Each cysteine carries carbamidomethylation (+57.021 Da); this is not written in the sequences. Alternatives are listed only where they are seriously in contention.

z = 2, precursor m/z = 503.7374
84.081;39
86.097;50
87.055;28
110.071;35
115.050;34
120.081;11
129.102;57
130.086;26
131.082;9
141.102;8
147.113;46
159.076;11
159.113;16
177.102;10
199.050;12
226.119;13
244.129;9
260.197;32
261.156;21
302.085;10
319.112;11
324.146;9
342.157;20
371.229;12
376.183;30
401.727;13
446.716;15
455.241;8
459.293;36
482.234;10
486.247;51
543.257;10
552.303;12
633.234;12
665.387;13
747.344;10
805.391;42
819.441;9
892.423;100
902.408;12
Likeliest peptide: NSTEN(deam)EALK - confident, 98%
Mods: deamidation on N5
Elemental formula: C40H67N11O19
Mass error: -1.2 ppm
Share of listed intensity explained: 48%
Precursor neutral mass: 1005.460 Da
Fragment assignments:
Imm-K-NH3	84.081
Imm-L/I	86.097
a1	87.055
y1-H2O	129.102
y1-NH3	130.086
y1	147.113
y2	260.197
y8^2	446.716
y7	805.391
y8	892.423

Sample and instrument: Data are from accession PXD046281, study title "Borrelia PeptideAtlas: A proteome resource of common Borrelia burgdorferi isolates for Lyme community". The sample was taken from Borreliella burgdorferi. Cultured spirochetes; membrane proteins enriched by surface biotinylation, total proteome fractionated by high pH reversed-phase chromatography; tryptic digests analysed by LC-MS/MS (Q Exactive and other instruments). The sample: run type: fraction series; strain: B31-5A4; extract: total proteome, high pH reversed-phase fractionation; fraction: fraction 3.